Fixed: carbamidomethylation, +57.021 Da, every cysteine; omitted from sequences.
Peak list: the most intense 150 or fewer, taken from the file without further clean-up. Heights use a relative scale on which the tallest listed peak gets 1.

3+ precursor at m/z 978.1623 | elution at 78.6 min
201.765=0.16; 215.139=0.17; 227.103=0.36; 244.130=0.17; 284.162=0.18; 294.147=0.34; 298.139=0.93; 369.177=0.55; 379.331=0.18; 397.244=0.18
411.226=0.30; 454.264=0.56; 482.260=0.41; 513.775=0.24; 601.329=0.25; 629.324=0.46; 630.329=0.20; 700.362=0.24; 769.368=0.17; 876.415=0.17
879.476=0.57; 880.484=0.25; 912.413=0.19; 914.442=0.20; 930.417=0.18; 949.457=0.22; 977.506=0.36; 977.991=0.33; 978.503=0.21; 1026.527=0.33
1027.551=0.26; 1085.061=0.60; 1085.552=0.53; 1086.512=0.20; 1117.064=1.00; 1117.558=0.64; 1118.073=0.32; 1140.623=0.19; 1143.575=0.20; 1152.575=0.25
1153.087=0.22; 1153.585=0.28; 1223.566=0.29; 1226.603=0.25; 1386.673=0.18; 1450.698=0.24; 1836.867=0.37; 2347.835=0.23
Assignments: y2 = 294.147; y9 = 1086.512; y10 = 1223.566; y13 = 1450.698; y14++ = 769.368; y17 = 1836.867; y21++ = 1117.064; y22++ = 1152.575; b3 = 298.139; b4 = 369.177; b5 = 482.260; b6 = 629.324; b7 = 700.362; y21-CH4SO++ = 1085.061; y22-H2O++ = 1143.575; a5 = 454.264; a6 = 601.329; internal PE = 227.103; internal PSV = 284.162; internal PSVL = 397.244; internal PEAL = 411.226; b6 isotope = 630.329; y21++ isotope = 1117.558; y22++ isotope = 1153.087; y22++ 2nd isotope = 1153.585
Proposed peptides:
- APEALFAPSVLGLESGGIHETTFNSIM(+15.99)K: 0.90
Modified residues: oxidation on M27
Formula: C131H206N32O42S
Error: -1.3 ppm
Share of listed intensity explained: 62%
Bonds covered: 11 of 27
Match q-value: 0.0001
Protein: Actin, gamma (ASPBRDRAFT_46489, A0A1L9UBY1)
Protein positions: 257-284
Organism: Aspergillus brasiliensis
Precursor neutral mass: 2931.465 Da
Order taken from the database: A1-E3, P8-L11, G12-E14, G16-I18, E20-I26, M27-K28

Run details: Sample origin: Aspergillus brasiliensis CBS 101740. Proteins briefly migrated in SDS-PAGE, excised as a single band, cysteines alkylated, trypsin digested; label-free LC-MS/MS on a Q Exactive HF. Protein digestion was performed with trypsin. Instrument of acquisition: Q Exactive HF.